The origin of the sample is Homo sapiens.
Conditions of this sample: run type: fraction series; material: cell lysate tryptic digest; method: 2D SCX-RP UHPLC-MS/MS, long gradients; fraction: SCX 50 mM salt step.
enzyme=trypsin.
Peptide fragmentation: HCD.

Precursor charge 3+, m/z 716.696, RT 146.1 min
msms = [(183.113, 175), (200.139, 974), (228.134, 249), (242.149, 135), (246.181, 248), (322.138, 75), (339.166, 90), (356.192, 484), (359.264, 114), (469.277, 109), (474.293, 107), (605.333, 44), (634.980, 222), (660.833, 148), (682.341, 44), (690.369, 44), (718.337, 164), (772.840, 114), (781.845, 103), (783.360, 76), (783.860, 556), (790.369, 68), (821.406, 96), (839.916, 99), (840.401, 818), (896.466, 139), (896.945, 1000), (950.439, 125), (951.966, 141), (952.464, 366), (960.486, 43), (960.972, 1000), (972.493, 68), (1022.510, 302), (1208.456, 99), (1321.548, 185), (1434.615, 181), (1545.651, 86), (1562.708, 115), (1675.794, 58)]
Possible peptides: {"NLQLLMDRVDEMSQ[Deamidated]DIVK": "high, 99%"}
Mods: deamidation on Q14; Molecular formula: C90H154N24O32S2; Backbone bonds with an ion: 12 of 17; Species: Homo sapiens
Peak annotations:
mz,ion
200.139,a_2+
228.134,b_2+
242.149,internal LQ
246.181,y_2+
339.166,b_3-NH3+
356.192,b_3+
359.264,y_3+
469.277,b_4+
474.293,y_4+
660.833,y_11++
690.369,y_6+
718.337,y_12++
783.860,y_13++
821.406,y_7+
840.401,y_14++
896.945,y_15++
950.439,y_8+
952.464,y_16-NH3++
960.972,y_16++